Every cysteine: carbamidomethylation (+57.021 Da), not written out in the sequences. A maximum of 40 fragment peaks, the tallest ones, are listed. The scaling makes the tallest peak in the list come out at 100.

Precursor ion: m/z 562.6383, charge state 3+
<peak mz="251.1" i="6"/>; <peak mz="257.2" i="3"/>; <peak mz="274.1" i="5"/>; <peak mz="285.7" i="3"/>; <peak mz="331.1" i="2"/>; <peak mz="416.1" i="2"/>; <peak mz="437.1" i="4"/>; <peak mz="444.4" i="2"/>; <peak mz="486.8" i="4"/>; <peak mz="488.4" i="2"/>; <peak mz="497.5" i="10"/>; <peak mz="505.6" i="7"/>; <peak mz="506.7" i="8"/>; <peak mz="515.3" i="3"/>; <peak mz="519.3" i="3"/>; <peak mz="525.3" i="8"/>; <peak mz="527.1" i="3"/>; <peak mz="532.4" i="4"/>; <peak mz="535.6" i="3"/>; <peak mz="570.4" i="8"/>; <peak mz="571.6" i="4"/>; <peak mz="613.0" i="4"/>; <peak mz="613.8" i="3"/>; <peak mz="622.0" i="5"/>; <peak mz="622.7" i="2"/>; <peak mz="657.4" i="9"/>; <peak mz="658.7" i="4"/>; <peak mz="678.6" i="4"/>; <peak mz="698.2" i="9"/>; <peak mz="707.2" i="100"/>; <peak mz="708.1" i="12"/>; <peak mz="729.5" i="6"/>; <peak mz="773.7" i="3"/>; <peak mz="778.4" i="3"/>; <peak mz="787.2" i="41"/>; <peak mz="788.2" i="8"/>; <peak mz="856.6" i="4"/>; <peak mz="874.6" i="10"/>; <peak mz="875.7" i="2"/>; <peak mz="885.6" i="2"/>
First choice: ICGLQTKVESPQGLR - high
Formula: C71H124N22O23S
Theoretical neutral mass: 1684.8930 Da
Intensity explained: 58%
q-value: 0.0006
Fragment matches: 570.4 = y5; 657.4 = y6; 885.6 = y8; 622.0 = y11^2; 678.6 = y12^2; 707.2 = y13^2; 787.2 = y14^2; 274.1 = b2; 331.1 = b3; 444.4 = b4; 515.3 = b9^2; 698.2 = y13-18^2

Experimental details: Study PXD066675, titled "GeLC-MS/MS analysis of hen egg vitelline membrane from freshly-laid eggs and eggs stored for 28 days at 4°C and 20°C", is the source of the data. Sample: Gallus gallus. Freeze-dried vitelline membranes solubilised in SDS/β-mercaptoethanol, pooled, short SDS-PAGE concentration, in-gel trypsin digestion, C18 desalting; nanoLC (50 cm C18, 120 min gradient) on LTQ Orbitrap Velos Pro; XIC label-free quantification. Digestion enzyme: trypsin. Mass spectrometer used: LTQ Orbitrap Velos. Low-resolution MS/MS; allow 0.5 m/z on fragment masses.